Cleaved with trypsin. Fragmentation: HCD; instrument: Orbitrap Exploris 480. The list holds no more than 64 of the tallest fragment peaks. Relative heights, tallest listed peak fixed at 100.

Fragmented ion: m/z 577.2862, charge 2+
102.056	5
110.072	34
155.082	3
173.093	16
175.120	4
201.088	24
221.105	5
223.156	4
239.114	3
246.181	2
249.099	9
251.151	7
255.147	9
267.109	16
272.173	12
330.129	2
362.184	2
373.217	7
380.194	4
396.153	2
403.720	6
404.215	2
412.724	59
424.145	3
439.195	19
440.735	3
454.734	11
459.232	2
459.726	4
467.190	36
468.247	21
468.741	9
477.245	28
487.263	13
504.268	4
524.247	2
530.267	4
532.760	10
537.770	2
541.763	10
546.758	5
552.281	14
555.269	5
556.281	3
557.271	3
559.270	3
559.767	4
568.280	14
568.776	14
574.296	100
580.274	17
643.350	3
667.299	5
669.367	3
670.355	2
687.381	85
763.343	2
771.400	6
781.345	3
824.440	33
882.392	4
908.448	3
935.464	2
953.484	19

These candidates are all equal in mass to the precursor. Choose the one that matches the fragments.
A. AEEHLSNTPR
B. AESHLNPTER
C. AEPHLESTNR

Candidate A. Matched b and y ions: 17 for A, 5 for B and 5 for C.

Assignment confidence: 99%
Ions assigned: 175.120 -> y1, 272.173 -> y2, 373.217 -> y3, 487.263 -> y4, 574.296 -> y5, 687.381 -> y6, 824.440 -> y7, 412.724 -> y7 2+, 953.484 -> y8, 477.245 -> y8 2+, 541.763 -> y9 2+, 201.088 -> b2, 330.129 -> b3, 467.190 -> b4, 580.274 -> b5, 781.345 -> b7, 882.392 -> b8, 255.147 -> y2-NH3, 556.281 -> y5-H2O, 557.271 -> y5-NH3, 669.367 -> y6-H2O, 670.355 -> y6-NH3, 403.720 -> y7-H2O 2+, 404.215 -> y7-NH3 2+, 935.464 -> y8-H2O, 532.760 -> y9-H2O 2+, 763.343 -> b7-H2O, 173.093 -> a2, 439.195 -> a4, 552.281 -> a5, 568.280 -> precursor-H2O 2+, 568.776 -> precursor-NH3 2+, 223.156 -> int HL-CO, 239.114 -> int EH-CO, 249.099 -> int EH-H2O, 251.151 -> int HL, 267.109 -> int EH, 362.184 -> int EHL-H2O, 380.194 -> int EHL, 396.153 -> int EEH, 102.056 -> immonium E, 110.072 -> immonium H